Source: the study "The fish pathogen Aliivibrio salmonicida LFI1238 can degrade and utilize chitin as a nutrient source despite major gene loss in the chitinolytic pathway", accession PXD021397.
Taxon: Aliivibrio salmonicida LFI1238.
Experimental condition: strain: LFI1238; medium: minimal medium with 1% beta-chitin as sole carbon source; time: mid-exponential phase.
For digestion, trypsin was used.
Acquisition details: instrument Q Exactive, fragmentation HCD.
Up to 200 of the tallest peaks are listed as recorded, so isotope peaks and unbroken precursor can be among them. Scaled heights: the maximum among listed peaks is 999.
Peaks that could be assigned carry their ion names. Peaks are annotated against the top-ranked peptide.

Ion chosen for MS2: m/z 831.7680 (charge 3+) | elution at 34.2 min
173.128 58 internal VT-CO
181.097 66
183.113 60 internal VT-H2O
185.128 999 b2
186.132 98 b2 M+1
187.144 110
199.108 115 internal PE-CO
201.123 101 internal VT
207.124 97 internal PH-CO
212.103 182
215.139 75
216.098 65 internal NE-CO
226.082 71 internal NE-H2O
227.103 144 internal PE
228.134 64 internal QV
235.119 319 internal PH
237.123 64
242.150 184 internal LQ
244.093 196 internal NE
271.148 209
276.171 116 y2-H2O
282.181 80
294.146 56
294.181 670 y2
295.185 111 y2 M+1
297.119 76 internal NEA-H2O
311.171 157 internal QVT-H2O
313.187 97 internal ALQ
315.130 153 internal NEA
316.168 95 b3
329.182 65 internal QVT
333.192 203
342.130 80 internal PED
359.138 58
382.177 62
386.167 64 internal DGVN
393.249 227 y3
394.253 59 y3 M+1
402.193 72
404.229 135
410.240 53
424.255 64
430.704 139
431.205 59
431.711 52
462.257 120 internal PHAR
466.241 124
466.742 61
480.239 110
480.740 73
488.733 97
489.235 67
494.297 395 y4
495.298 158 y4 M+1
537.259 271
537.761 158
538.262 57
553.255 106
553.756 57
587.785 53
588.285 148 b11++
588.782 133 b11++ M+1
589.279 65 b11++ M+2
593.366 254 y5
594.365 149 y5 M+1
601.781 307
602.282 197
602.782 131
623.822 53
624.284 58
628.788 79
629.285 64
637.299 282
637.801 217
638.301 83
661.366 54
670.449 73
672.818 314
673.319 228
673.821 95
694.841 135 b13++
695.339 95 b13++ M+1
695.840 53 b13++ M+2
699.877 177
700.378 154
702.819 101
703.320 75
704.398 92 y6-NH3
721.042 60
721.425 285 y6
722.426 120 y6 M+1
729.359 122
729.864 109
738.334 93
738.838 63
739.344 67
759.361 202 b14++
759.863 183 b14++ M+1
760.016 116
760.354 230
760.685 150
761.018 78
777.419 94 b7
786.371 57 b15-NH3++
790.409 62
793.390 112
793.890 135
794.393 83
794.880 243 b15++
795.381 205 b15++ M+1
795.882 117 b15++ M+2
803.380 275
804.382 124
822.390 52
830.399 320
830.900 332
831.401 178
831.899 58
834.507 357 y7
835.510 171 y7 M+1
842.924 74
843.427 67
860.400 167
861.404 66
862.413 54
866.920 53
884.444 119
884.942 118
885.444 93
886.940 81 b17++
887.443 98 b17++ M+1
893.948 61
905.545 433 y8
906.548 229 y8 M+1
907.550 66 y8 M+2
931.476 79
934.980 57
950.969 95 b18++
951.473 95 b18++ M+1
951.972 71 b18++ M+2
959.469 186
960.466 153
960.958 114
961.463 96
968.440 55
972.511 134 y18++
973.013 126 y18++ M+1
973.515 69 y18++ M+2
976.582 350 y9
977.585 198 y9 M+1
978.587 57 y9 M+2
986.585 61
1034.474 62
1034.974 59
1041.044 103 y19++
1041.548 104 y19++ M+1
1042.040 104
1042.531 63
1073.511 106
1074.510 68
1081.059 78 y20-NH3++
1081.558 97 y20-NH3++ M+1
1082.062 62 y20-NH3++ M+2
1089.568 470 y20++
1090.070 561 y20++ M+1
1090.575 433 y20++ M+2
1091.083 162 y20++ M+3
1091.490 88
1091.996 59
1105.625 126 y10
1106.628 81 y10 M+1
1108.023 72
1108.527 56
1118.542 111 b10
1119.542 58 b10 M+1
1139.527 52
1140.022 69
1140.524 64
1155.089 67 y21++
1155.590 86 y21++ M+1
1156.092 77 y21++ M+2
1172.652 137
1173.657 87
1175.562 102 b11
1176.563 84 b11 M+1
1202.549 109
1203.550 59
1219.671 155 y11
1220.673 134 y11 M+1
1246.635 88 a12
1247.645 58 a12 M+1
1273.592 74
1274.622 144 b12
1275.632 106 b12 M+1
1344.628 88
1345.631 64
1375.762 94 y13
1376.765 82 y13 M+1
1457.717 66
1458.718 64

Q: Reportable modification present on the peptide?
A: No, nothing to report.

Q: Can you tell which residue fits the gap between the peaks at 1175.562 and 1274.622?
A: A gap of 99.060 fits valine (V), residue mass 99.068.

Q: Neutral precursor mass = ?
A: In daltons, 2492.282, from (m/z − 1.00728) × 3.

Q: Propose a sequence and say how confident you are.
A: IAMPHARPEDGVNEAALQVTVFK
Certainty: confident, 99%
Lower-ranked matches: nothing close

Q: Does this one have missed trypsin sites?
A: There are none.

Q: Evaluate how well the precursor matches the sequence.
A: Using the theoretical m/z of 831.7688, one obtains an error of -1.0 ppm.